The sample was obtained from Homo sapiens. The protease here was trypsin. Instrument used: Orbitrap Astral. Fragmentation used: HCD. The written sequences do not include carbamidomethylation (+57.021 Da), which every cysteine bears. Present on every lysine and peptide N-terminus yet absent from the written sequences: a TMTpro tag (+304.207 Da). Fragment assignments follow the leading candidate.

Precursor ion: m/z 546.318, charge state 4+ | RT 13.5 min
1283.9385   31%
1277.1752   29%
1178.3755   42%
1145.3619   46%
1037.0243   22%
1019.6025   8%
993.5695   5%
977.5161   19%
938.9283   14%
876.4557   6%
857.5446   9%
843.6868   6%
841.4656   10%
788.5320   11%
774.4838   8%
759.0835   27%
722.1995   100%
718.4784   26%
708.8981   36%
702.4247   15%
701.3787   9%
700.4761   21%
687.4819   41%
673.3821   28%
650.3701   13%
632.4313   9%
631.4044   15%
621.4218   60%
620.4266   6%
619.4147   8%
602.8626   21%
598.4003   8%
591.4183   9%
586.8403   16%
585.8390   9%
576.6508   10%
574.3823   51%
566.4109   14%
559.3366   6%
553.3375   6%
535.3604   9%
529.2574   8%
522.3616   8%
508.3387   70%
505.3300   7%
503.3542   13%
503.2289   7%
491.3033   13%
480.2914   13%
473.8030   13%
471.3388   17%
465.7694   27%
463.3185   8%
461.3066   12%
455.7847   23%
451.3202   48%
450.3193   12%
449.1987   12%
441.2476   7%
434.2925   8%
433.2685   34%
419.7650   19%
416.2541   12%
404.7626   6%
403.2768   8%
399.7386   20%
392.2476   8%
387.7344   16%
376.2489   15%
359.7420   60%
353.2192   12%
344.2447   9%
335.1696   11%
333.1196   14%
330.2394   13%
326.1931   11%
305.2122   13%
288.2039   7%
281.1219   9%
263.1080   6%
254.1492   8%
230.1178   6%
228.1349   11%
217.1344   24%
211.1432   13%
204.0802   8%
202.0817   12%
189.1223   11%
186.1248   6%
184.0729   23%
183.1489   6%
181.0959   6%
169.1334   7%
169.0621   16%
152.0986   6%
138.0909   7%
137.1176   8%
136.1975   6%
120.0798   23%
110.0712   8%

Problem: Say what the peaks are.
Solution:
int(GSG-H2O): 184.07
int(GSG): 202.08
cleaved tag: 305.21
int(TCA): 333.12
y_4++: 359.74
y_1-NH3: 434.29
y_1: 451.32
y_2: 508.34
b_3: 574.38
y_3: 621.42
b_4: 687.48
y_4: 718.48
b_5: 788.53
y_7: 993.57
b_7: 1019.60

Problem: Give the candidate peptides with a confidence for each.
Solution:
1) VIGLTCALGSGMPLGK: secure

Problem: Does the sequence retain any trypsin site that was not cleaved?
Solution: Zero missed sites.

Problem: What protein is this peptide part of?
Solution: Chloride channel protein 2 (CLCN2, P51788), residues 189 to 204.

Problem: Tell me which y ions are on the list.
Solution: y1, y2, y3, y4 and y7.